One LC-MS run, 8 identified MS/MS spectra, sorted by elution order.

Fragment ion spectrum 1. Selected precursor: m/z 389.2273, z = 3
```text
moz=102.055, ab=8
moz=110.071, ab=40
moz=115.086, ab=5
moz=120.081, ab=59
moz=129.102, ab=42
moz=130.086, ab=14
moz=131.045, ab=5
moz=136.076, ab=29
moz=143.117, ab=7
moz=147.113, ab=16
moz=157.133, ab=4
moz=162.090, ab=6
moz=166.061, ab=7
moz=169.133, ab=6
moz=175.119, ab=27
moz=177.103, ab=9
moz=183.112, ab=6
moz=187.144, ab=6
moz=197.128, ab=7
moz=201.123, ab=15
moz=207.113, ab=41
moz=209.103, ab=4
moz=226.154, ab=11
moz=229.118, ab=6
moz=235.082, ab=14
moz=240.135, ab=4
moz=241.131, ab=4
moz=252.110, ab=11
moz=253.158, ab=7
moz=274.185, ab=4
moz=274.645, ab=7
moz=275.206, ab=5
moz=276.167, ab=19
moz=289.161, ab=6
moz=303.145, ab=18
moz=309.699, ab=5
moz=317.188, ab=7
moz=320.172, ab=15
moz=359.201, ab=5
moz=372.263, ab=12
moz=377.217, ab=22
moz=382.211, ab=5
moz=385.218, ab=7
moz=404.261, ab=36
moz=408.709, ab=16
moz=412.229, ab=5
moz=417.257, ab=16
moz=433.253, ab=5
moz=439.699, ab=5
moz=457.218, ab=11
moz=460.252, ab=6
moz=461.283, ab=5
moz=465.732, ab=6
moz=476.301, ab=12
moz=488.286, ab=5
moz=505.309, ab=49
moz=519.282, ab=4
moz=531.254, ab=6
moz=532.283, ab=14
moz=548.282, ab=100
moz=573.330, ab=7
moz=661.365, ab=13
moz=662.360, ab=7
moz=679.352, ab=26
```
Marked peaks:
m/z 129.10: y1-H2O
m/z 130.09: y1-NH3
m/z 136.08: Imm-Y
m/z 147.11: y1
m/z 253.16: y4²⁺
m/z 274.65: b4²⁺
m/z 303.15: b2-NH3
m/z 309.70: y5²⁺
m/z 320.17: b2
m/z 359.20: internal TTR
m/z 385.22: internal RLD
m/z 404.26: y3
m/z 433.25: b3
m/z 488.29: y4-NH3
m/z 505.31: y4
m/z 531.25: b4-NH3
m/z 548.28: b4
m/z 661.37: b5
Proposed peptides:
1) YRLDLTTRK - 0.99
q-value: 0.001
Protein: Uncharacterized protein (DPMN_088269, A0A9D4KUR2)
Residues the ladder does not order: Y1-R2, T7-R8

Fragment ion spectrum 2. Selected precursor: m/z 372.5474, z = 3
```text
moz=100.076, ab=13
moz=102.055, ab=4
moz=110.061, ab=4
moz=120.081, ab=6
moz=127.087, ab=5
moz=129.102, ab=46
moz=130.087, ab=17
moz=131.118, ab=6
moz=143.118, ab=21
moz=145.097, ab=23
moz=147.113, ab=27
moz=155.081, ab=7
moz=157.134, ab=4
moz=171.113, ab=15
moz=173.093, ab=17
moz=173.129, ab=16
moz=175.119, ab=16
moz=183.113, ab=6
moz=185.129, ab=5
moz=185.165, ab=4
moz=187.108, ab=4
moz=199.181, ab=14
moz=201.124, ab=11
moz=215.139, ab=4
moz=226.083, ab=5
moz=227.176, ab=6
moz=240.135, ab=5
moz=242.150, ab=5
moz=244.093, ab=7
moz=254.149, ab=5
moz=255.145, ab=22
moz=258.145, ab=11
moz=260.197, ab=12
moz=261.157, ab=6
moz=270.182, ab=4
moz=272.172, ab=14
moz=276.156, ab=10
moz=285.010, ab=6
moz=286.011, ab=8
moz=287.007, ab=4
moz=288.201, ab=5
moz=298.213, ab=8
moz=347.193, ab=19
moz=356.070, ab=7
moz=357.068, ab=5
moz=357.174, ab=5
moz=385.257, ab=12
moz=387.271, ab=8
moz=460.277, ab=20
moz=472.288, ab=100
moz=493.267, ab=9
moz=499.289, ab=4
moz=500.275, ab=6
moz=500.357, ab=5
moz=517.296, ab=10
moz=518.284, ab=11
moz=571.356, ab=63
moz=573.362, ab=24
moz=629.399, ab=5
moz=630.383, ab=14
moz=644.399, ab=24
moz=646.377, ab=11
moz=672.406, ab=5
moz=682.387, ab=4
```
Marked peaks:
m/z 102.06: Imm-E
m/z 129.10: y1-H2O
m/z 130.09: y1-NH3
m/z 147.11: y1
m/z 242.15: b2
m/z 260.20: y2
m/z 357.17: b3
m/z 493.27: y8-NH3²⁺
m/z 500.28: y4-H2O
m/z 518.28: y4
m/z 646.38: y5
Proposed peptides:
1) LQDIKEELK - 0.90
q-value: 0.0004
Protein: Prefoldin subunit 4 (DPMN_180169, A0A9D4IMW3)
Residues the ladder does not order: L1-Q2

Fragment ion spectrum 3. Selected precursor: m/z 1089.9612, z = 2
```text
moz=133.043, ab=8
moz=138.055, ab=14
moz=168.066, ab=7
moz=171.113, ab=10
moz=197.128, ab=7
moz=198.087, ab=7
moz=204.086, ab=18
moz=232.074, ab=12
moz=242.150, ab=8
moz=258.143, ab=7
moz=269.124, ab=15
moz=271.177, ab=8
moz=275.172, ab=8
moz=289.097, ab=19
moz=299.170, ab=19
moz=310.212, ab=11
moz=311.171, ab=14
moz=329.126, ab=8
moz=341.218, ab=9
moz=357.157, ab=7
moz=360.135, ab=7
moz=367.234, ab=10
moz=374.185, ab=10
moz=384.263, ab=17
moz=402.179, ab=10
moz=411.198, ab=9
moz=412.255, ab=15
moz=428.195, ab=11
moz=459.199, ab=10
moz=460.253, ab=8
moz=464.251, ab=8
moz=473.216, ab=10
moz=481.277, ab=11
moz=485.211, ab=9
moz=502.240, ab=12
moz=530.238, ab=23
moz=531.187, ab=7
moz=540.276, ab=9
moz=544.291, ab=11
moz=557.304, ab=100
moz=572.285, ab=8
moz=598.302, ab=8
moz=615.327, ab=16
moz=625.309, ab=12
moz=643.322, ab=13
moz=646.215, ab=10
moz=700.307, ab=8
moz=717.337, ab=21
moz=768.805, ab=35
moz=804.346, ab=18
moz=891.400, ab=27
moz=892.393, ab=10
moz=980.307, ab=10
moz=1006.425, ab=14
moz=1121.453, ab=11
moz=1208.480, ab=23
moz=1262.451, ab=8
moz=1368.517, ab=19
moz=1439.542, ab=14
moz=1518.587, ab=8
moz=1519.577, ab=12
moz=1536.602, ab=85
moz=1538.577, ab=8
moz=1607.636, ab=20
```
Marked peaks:
m/z 133.04: Imm-C(cam)
m/z 171.11: b2
m/z 232.07: internal AC[Carbamidomethyl]
m/z 242.15: internal LGA
m/z 258.14: y2-NH3
m/z 275.17: y2
m/z 289.10: internal GAC[Carbamidomethyl]
m/z 329.13: internal C[Carbamidomethyl]AP
m/z 341.22: b4
m/z 360.14: internal GAC[Carbamidomethyl]A
m/z 384.26: a5
m/z 402.18: internal LGAC[Carbamidomethyl]
m/z 411.20: internal PGQQ
m/z 412.26: b5
m/z 460.25: y4
m/z 531.19: internal PAC[Carbamidomethyl]SD
m/z 540.28: y5-NH3
m/z 544.29: a6
m/z 557.30: y5
m/z 572.29: b6
m/z 615.33: a7
m/z 625.31: b7-H2O
m/z 643.32: b7
m/z 646.22: internal PAC[Carbamidomethyl]SDD
m/z 700.31: y6-NH3
m/z 717.34: y6
m/z 768.81: y14²⁺
m/z 891.40: y8
m/z 1006.43: y9
m/z 1121.45: y10
m/z 1208.48: y11
m/z 1368.52: y12
m/z 1439.54: y13
m/z 1518.59: y14-H2O
m/z 1519.58: y14-NH3
m/z 1536.60: y14
m/z 1607.64: y15
Proposed peptides:
1) GLLGAC[Carbamidomethyl]APAC[Carbamidomethyl]SDDSSC[Carbamidomethyl]PGQQK - 0.99
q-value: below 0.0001
Protein: Papilin (DPMN_016823, A0A9D4NAD3)
Residues the ladder does not order: G1-L2, L3-G4, G18-Q19, Q20-K21

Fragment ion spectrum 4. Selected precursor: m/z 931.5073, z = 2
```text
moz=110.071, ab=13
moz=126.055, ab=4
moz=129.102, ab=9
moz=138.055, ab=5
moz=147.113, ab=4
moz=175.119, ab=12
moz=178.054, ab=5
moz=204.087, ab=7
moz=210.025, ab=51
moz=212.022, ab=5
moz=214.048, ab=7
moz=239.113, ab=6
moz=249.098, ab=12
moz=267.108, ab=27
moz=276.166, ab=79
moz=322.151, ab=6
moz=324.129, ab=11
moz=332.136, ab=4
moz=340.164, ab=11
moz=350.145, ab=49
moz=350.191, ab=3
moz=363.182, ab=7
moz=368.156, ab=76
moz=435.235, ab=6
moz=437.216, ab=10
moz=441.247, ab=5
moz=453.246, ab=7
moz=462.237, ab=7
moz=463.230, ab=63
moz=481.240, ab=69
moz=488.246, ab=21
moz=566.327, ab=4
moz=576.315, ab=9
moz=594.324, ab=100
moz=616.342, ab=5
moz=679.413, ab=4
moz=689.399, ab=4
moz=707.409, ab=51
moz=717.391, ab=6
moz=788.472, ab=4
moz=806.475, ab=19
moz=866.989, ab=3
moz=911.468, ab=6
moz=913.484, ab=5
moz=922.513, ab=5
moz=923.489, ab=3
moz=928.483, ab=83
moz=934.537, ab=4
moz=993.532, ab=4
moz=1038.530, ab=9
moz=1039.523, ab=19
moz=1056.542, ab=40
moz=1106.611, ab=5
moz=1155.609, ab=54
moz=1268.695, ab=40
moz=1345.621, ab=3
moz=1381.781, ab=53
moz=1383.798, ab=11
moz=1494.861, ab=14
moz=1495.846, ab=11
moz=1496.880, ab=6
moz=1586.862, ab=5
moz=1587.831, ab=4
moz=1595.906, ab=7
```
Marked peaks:
m/z 110.07: Imm-H
m/z 175.12: y1
m/z 239.11: a2
m/z 249.10: b2-H2O
m/z 267.11: b2
m/z 276.17: y2
m/z 340.16: a3
m/z 350.15: b3-H2O
m/z 368.16: b3
m/z 441.25: internal PNTK
m/z 453.25: a4
m/z 463.23: b4-H2O
m/z 481.24: b4
m/z 488.25: y4
m/z 566.33: a5
m/z 576.32: b5-H2O
m/z 594.32: b5
m/z 616.34: y5
m/z 679.41: a6
m/z 689.40: b6-H2O
m/z 707.41: b6
m/z 717.39: y6
m/z 788.47: b7-H2O
m/z 806.48: b7
m/z 866.99: y15²⁺
m/z 922.51: prec-H2O²⁺
m/z 928.48: y8
m/z 934.54: b8
m/z 1038.53: y9-H2O
m/z 1039.52: y9-NH3
m/z 1056.54: y9
m/z 1155.61: y10
m/z 1268.70: y11
m/z 1381.78: y12
m/z 1494.86: y13
m/z 1586.86: b14
m/z 1595.91: y14
Proposed peptides:
1) [Acetyl]-SHTILLVQPNTKPDTR - 0.99
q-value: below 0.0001
Protein: Enhancer of rudimentary homolog (DPMN_101622, A0A9D4R8H9)
Residues the ladder does not order: P9-N10, P13-D14

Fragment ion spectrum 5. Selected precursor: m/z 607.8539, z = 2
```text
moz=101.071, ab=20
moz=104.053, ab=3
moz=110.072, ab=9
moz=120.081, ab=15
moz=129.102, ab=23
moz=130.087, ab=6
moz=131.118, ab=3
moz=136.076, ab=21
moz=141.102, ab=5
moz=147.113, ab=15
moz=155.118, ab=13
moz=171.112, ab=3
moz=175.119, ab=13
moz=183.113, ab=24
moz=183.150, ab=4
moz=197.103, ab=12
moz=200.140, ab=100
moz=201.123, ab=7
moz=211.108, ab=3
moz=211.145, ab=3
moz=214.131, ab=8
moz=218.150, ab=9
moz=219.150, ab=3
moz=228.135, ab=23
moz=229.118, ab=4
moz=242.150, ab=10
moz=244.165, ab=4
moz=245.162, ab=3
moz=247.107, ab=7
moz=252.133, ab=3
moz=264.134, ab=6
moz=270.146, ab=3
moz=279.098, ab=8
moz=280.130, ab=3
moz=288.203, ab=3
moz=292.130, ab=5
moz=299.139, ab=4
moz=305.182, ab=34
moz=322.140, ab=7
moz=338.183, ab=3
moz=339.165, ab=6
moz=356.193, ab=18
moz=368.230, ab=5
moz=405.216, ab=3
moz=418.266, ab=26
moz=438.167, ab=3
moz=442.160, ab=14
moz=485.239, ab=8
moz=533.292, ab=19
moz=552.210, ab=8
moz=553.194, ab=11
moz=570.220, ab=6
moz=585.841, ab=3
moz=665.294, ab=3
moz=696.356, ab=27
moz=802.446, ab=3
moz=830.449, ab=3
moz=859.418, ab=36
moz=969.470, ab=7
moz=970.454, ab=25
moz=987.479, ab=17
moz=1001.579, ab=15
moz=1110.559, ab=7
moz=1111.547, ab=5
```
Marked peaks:
m/z 120.08: Imm-F
m/z 175.12: y1
m/z 197.10: b2-NH3
m/z 214.13: b2
m/z 288.20: y2
m/z 368.23: y3-NH3
m/z 830.45: b8
m/z 1001.58: y9
Proposed peptides:
1) GRPTGFTLPIR - 0.90
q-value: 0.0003
Protein: C-1-tetrahydrofolate synthase, cytoplasmic (DPMN_089028, A0A9D4KVM2)
Residues the ladder does not order: G1-R2, P3-L8

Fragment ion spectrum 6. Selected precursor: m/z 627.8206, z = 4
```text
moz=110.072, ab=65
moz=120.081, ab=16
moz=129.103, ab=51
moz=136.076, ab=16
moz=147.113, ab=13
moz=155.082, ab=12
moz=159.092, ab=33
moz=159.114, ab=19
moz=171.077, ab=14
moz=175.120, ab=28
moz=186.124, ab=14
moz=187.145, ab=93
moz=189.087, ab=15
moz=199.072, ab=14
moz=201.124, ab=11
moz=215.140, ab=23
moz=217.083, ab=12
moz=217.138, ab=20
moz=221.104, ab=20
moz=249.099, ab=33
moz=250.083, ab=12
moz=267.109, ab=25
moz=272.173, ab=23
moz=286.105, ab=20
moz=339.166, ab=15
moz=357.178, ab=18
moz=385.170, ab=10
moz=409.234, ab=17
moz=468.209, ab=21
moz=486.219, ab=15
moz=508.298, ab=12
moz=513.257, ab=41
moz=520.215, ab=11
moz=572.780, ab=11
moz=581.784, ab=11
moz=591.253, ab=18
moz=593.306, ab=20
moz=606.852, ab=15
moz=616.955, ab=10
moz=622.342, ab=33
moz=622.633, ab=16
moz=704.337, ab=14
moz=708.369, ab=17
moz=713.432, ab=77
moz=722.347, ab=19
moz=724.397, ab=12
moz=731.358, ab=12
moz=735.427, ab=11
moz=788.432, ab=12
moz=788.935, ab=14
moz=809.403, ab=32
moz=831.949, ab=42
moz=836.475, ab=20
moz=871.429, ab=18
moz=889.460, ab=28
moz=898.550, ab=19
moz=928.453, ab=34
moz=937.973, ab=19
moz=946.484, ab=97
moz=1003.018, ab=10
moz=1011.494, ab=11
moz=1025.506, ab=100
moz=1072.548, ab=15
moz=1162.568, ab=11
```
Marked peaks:
m/z 110.07: Imm-H
m/z 175.12: y1
m/z 189.09: a2
m/z 199.07: b2-H2O
m/z 217.08: b2
m/z 272.17: y2
m/z 286.11: b3-H2O
m/z 385.17: b4-H2O
m/z 409.23: y3
m/z 486.22: b5-H2O
m/z 508.30: y4
m/z 593.31: y15³⁺
m/z 622.34: y5
m/z 724.40: y12²⁺
m/z 731.36: b7
m/z 735.43: y6
m/z 788.43: y13²⁺
m/z 788.94: y13²⁺ M+1
m/z 831.95: y14²⁺
m/z 836.48: y7
m/z 889.46: y15²⁺
m/z 937.97: y16-NH3²⁺
m/z 946.48: y16²⁺
m/z 1003.02: y17²⁺
Proposed peptides:
1) ESSVTINDSQNRPMITINVHPR - 0.99
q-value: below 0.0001
Protein: SHSP domain-containing protein (DPMN_007994, A0A9D4RWX0)
Residues the ladder does not order: E1-S2, S3-T5, N11-I15
Another precursor seems to contribute: EHGVDAIHPGYGFLSER [z=3] - b2 267.11, y6 708.37, b7 722.35, y7 871.43, y8 928.45, y9 1025.51, y10 1162.57

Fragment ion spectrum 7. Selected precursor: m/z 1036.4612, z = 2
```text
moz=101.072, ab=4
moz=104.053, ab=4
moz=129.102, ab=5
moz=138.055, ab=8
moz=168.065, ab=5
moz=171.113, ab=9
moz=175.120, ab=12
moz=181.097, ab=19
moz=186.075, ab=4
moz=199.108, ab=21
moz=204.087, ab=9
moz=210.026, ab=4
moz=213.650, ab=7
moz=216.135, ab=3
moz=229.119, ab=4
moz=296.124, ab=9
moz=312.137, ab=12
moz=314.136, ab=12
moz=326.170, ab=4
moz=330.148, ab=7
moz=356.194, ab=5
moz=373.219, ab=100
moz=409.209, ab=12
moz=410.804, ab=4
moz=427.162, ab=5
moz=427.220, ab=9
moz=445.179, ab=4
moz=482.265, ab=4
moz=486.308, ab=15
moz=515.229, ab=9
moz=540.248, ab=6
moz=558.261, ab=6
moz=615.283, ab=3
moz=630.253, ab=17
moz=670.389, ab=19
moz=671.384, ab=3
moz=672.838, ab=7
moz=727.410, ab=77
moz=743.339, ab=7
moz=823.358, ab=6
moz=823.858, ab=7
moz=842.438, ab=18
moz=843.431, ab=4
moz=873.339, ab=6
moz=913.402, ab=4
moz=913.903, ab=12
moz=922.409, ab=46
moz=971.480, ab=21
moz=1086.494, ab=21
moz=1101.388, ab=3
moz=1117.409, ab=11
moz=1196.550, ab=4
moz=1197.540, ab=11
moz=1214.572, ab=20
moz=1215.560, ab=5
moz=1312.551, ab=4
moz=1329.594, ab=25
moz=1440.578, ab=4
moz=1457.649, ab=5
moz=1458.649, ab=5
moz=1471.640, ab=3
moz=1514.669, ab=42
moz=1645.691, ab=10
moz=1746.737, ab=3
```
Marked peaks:
m/z 101.07: Imm-Q
m/z 104.05: Imm-M
m/z 171.11: internal PT-CO
m/z 175.12: y1
m/z 181.10: internal PT-H2O
m/z 199.11: internal PT
m/z 229.12: b2
m/z 296.12: internal DPT-H2O
m/z 312.14: internal PTM-H2O
m/z 314.14: internal DPT
m/z 326.17: b3
m/z 330.15: internal PTM
m/z 356.19: y3-NH3
m/z 373.22: y3
m/z 409.21: b4-H2O
m/z 427.22: b4
m/z 486.31: y4
m/z 515.23: internal PTMGQ
m/z 540.25: b5-H2O
m/z 558.26: b5
m/z 615.28: b6
m/z 630.25: internal PTMGQD
m/z 670.39: y6
m/z 727.41: y7
m/z 743.34: b7
m/z 823.36: y15²⁺
m/z 823.86: y15²⁺ M+1
m/z 842.44: y8
m/z 913.40: y17-H2O²⁺
m/z 913.90: y17-NH3²⁺
m/z 922.41: y17²⁺
m/z 971.48: y9
m/z 1086.49: y10
m/z 1196.55: y11-H2O
m/z 1197.54: y11-NH3
m/z 1214.57: y11
m/z 1312.55: y12-NH3
m/z 1329.59: y12
m/z 1457.65: y13
m/z 1458.65: y13 M+1
m/z 1514.67: y14
m/z 1645.69: y15
m/z 1746.74: y16
Proposed peptides:
1) IDPTMGQDQDEDGPSLPTR - 0.99
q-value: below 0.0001
Protein: Protein RER1 (DPMN_123157, A0A9D4JSR7)
Residues the ladder does not order: I1-D2, P14-S15, P17-T18

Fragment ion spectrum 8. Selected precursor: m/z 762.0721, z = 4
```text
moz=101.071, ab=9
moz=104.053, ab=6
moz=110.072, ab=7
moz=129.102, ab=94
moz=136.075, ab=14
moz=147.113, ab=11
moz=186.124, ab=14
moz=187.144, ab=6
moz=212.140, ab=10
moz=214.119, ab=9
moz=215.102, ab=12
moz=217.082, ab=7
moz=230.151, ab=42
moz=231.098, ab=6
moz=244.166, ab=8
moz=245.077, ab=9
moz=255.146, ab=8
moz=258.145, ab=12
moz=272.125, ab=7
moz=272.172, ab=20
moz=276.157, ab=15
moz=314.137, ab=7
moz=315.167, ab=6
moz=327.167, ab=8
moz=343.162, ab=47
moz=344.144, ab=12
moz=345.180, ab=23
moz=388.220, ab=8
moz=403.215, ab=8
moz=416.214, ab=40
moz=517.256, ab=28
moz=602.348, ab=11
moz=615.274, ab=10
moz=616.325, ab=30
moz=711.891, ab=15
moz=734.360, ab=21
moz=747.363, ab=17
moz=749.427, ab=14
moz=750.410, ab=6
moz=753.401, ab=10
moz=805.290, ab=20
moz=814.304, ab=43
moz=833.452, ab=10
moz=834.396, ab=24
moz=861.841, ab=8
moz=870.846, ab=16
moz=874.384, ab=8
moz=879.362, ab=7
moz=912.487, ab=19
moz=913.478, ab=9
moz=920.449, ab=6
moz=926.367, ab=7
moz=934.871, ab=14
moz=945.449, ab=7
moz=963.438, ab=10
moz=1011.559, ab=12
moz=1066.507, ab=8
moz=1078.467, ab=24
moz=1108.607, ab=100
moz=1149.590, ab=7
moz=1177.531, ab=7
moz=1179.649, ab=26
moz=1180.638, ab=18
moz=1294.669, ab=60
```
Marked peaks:
m/z 101.07: Imm-Q
m/z 104.05: Imm-M
m/z 110.07: Imm-H
m/z 217.08: a2
m/z 245.08: b2
m/z 255.15: y2-NH3
m/z 272.17: y2
m/z 343.16: internal QVD
m/z 344.14: internal VDE
m/z 345.18: a3
m/z 403.22: y3
m/z 517.26: y4
m/z 616.33: y5
m/z 747.36: y6
m/z 814.30: b14²⁺
m/z 834.40: y7
m/z 861.84: b15-H2O²⁺
m/z 870.85: b15²⁺
m/z 926.37: b16-NH3²⁺
m/z 934.87: b16²⁺
m/z 963.44: y8
m/z 1078.47: y9
m/z 1177.53: y10
Proposed peptides:
1) EDKEEDDQEHGDAELQVDESMVNMPR - 0.90
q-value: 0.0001
Protein: FERM domain-containing protein (DPMN_055454, A0A9D4CQT9)
Residues the ladder does not order: E1-D2, K3-E14, P25-R26

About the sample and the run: Source organism: Dreissena rostriformis bugensis. Sample conditions: material: digestive gland. Protease for the digest: trypsin. Acquisition instrument: Q Exactive HF-X.